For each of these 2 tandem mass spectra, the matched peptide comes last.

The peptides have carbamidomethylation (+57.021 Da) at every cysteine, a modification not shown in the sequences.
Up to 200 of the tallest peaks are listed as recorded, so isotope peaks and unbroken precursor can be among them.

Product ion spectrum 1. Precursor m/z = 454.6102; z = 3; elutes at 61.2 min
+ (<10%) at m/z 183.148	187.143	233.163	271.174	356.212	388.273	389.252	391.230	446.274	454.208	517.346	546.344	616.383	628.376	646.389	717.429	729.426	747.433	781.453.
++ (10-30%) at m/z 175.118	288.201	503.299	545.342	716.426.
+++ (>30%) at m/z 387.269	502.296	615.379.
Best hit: KLFGVTTLDVLR (confident, 99%)
Monoisotopic mass: 1360.8078 Da
Stretches of unproven order: K1-F3
Explained peaks: 175.118 is y(1) | 288.201 is y(2) | 387.269 is y(3) | 502.296 is y(4) | 615.379 is y(5) | 716.426 is y(6) | 389.252 is b(3) | 446.274 is b(4) | 545.342 is b(5) | 646.389 is b(6) | 747.433 is b(7) | 271.174 is y(2)-NH3 | 628.376 is b(6)-H2O | 729.426 is b(7)-H2O | 517.346 is a(5) | 388.273 is y(3) isotope | 503.299 is y(4) isotope | 546.344 is b(5) isotope | 616.383 is y(5) isotope | 717.429 is y(6) isotope

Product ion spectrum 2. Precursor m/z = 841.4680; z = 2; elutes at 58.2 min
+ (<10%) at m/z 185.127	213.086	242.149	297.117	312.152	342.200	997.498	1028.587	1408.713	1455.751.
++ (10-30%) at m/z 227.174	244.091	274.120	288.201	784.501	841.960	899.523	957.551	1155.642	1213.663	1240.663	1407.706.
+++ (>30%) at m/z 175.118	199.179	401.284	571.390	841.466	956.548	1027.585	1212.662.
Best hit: LLDQGQAGDNVGILLR (confident, 98%)
Monoisotopic mass: 1680.9159 Da
Stretches of unproven order: N10-V11, G12-I13
Explained peaks: 175.118 is y(1) | 288.201 is y(2) | 401.284 is y(3) | 571.390 is y(5) | 784.501 is y(7) | 899.523 is y(8) | 956.548 is y(9) | 1027.585 is y(10) | 1155.642 is y(11) | 1212.662 is y(12) | 1455.751 is y(14) | 227.174 is b(2) | 342.200 is b(3) | 199.179 is a(2) | 841.466 is p 2+ | 244.091 is int(DQ) | 841.960 is p 2+ isotope | 957.551 is y(9) isotope | 1028.587 is y(10) isotope | 1213.663 is y(12) isotope

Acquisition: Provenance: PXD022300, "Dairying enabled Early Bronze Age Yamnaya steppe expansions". Conditions of this sample: organism: Homo sapiens; material: dental calculus (ancient). Protease used: trypsin. Acquisition was done on Q Exactive HF.